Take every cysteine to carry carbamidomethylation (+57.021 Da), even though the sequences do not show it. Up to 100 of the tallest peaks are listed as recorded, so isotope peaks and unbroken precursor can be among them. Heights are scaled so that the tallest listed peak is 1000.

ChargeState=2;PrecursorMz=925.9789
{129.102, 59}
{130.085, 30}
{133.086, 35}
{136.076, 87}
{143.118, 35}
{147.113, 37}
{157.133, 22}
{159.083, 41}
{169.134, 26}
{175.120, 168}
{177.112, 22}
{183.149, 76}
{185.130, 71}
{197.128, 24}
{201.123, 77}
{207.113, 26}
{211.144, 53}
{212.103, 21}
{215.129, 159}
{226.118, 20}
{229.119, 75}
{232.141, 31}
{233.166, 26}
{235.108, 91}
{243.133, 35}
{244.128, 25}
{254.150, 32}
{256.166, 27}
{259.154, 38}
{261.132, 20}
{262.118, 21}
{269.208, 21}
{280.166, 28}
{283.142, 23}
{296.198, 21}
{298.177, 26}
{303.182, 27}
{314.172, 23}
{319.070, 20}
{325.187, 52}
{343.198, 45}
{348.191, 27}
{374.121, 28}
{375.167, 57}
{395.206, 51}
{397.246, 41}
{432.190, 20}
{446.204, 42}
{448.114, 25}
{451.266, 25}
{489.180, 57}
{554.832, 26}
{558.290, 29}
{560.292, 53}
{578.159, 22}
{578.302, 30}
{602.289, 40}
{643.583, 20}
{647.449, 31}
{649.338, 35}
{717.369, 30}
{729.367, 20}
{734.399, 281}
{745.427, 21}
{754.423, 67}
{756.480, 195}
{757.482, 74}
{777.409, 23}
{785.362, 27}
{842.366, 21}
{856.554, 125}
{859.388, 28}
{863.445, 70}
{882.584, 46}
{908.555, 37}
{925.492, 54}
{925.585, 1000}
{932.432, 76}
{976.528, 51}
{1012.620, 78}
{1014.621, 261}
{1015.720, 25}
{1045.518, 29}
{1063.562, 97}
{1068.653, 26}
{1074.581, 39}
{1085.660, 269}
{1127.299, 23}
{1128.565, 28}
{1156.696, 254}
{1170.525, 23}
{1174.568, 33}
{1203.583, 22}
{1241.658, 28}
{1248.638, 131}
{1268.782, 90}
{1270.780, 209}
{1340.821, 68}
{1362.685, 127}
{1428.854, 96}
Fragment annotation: 175.120 y1 +R, 451.266 y3 +YL, 734.399 y5 +PW, 863.445 y6 +E, 976.528 y7 +L, 1063.562 y8 +S, 1248.638 y10 +GQ, 1362.685 y11 +N, 229.119 b2 +ID, 717.369 y5-17, 201.123 a2, 560.292 PWYL internal, 136.076 imm. Y
Rank 1: IDLFNGQSLEPWYLR [near certain]
Modifications: none
Theoretical neutral mass: 1849.9363 Da
Backbone bonds with an ion: 9 of 14
Observed mass: 1849.943 Da
Residues the ladder does not order: I1-D2, L3-F4, G6-Q7, P11-W12, Y13-L14

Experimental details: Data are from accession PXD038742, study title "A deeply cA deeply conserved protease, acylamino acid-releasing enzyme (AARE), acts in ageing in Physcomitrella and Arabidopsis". Protonema extracts; anti-GFP (GFP-Trap) immunoprecipitation of Citrine-tagged AARE; SDS-PAGE band excision or on-bead trypsin digestion, C18 StageTips; nanoLC-MS/MS on Orbitrap Q Exactive Plus; Mascot and MaxQuant label-free quantification. Protease: trypsin.